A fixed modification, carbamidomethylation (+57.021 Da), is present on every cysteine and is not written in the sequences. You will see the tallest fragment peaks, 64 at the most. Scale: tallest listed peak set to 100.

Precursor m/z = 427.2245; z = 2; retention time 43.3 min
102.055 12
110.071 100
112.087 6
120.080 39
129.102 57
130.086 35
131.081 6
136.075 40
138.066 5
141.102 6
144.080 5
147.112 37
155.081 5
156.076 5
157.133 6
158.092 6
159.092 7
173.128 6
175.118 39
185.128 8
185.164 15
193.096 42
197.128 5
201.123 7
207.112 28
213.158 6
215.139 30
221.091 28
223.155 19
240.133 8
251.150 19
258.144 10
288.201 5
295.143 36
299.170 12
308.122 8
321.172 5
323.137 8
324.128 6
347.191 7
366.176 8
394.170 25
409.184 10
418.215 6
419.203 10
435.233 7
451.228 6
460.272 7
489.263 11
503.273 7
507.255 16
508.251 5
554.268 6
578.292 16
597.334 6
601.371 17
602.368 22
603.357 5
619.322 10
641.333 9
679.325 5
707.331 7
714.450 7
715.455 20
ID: [Formyl]-LDHLAEK
Posterior probability: 80%
Assigned peaks:
- 102.055: imm. E
- 110.071: imm. H
- 129.102: y1-H2O
- 130.086: y1-NH3
- 147.112: y1
- 258.144: y2-H2O
- 299.170: y5 2+
- 347.191: y3
- 366.176: a3
- 394.170: b3
- 418.215: precursor-H2O 2+
- 451.228: internal HLAE
- 460.272: y4
- 507.255: b4
- 578.292: b5
- 597.334: y5
- 707.331: b6

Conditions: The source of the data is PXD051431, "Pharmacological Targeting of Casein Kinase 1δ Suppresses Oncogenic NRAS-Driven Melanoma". Source organism: Homo sapiens. Sample conditions: material: cells; treatment: bait: FLAG-S-USP46; extract: tandem affinity purification (anti-FLAG then S-protein). The enzyme used for digestion was trypsin. Recorded with HCD fragmentation (instrument: Q Exactive).